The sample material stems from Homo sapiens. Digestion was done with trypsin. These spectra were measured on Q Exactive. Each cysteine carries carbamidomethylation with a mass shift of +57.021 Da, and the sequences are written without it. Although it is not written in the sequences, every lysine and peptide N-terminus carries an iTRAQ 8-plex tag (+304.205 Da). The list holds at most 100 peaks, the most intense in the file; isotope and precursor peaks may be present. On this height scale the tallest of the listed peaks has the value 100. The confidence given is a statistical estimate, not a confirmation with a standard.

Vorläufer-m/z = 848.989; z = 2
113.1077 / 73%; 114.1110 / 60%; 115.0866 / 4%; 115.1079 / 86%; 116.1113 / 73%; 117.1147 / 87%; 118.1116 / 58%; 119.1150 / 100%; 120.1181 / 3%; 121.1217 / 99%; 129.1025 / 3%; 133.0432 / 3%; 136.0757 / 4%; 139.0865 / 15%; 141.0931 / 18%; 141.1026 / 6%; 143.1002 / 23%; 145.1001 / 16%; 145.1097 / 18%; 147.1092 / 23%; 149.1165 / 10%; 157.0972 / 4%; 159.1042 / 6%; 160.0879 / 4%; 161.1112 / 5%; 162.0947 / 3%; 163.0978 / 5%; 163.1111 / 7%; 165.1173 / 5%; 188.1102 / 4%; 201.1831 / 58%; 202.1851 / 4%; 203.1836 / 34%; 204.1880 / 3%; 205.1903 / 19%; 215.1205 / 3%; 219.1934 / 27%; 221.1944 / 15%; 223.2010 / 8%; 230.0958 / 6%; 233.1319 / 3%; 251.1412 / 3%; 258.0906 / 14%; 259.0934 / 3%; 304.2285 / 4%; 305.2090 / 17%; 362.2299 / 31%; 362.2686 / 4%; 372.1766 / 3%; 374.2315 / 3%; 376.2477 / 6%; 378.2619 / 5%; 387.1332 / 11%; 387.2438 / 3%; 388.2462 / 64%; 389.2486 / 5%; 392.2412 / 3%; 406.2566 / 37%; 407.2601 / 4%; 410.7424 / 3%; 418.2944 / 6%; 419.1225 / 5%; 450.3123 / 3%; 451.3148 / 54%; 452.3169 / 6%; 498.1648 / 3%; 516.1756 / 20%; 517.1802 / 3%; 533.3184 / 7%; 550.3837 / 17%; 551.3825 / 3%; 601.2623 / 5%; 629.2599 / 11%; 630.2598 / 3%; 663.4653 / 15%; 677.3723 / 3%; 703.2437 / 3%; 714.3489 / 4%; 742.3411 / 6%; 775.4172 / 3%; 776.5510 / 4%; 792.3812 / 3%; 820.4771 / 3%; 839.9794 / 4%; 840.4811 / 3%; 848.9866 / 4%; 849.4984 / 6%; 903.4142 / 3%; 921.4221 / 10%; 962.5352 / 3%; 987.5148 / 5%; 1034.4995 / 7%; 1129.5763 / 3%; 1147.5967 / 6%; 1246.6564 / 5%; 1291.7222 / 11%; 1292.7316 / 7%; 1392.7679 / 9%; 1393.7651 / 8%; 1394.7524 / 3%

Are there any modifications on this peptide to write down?
Modifications to report: none.

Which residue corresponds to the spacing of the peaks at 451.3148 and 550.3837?
Between the peaks lies a gap of 99.0689, matching valine (V), for which the residue mass is 99.0684.

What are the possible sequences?
TPCEEILVK
Confidence: 0.99

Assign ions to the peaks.
- y1, 451.3148
- y2, 550.3837
- y3, 663.4653
- y4, 776.5510
- y8, 1291.7222
- b1, 406.2566
- b4, 792.3812
- b5, 921.4221
- b6, 1034.4995
- b7, 1147.5967
- b8, 1246.6564
- b5-18, 903.4142
- b7-18, 1129.5763
- a1, 378.2619
- precursor-18^2+, 839.9794
- precursor^2+, 848.9866
- int(EEI), 372.1766
- int(PCE), 387.1332
- int(CEE), 419.1225
- int(PCEE), 516.1756
- int(PCEEI), 629.2599
- int(PCEEIL), 742.3411
- C(cam) immonium, 133.0432
- cleaved tag, 305.2090
- reporter ion, 113.1077
- reporter ion, 114.1110
- reporter ion, 115.1079
- reporter ion, 116.1113
- reporter ion, 117.1147
- reporter ion, 118.1116
- reporter ion, 119.1150
- reporter ion, 120.1181
- reporter ion, 121.1217
- b1 M+1, 407.2601
- y1 M+1, 452.3169
- int(PCEE) M+1, 517.1802
- y2 M+1, 551.3825
- int(PCEEI) M+1, 630.2598
- precursor-18^2+ M+1, 840.4811
- y8 M+1, 1292.7316

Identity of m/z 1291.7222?
Identity of m/z 1291.7222: y8 - the last 8 residues (PCEEILVK), charge 1+.

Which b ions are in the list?
b1, b4, b5, b6, b7 and b8.